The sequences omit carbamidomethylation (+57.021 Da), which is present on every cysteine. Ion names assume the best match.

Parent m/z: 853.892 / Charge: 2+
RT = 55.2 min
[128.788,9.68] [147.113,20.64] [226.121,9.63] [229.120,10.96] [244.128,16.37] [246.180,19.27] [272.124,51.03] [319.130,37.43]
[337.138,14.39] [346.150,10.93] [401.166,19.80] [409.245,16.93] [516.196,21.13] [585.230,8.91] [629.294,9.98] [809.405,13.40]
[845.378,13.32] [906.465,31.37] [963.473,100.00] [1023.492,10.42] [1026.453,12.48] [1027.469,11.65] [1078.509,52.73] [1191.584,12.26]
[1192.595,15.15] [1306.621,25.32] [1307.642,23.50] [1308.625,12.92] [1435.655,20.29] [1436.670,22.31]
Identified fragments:
147.113  y1 +K
246.180  y2 +V
409.245  y3 +Y
809.405  y7
906.465  y8 +P
963.473  y9 +G
1078.509  y10 +D
1191.584  y11 +L
1306.621  y12 +D
1435.655  y13 +E
272.124  b3 +DGV
401.166  b4 +E
516.196  b5 +D
244.128  a3
845.378  precursor-NH3^2
229.120  int(VE)
1192.595  y11 13C
1436.670  y13 13C
Peptide matches:
1. DGVEDLDGPGDDLYVK (high)
Modifications: none; Molecular formula: C73H111N17O30; Calculated mass: 1705.7683 Da; Intensity explained: 74%; From protein: DNA, SC038 (AO090038000471, Q2U2F8); Residues: 23-38; Residues whose order the peaks leave open: D1-V3, G10-L13

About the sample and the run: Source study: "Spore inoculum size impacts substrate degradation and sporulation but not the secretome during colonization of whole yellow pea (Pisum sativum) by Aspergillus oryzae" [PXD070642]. Species in the dataset: Lathyrus oleraceus and Aspergillus oryzae RIB40. Recorded for this sample: material: aqueous extract of colonized pea; time: 7 days; medium: whole yellow pea (solid-state fermentation). Peptides were generated by digestion with trypsin. The peptides were measured on Orbitrap Exploris 480.